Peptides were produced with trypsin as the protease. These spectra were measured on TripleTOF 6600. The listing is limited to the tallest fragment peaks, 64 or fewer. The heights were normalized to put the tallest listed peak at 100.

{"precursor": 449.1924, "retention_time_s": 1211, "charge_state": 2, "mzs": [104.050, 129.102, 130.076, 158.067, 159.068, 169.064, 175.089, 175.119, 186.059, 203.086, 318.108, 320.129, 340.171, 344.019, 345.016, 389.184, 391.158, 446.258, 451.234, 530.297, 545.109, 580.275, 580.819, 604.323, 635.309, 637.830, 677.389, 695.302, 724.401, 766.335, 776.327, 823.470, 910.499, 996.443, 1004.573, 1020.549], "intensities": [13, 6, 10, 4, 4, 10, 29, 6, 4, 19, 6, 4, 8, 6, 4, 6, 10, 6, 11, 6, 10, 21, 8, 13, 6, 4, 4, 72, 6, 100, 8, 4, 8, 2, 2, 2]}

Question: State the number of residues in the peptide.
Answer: 7 residues in total.

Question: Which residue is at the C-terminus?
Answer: It is arginine (R).

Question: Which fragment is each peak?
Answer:
* 175.119 = y1
* 451.234 = y3
* 580.275 = y4
* 695.302 = y5
* 766.335 = y6
* 203.086 = b2
* 318.108 = b3
* 175.089 = a2
* 104.050 = imm(M)

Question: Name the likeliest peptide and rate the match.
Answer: MADEFER
Confidence in the match: almost certain, 99%
Runners-up: none close

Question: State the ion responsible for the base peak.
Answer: The peak at m/z 766.335 belongs to y6, i.e. the last 6 residues (ADEFER), charge 1+.

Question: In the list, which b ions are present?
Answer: b2 and b3.

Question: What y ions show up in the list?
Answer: y1, y3, y4, y5 and y6.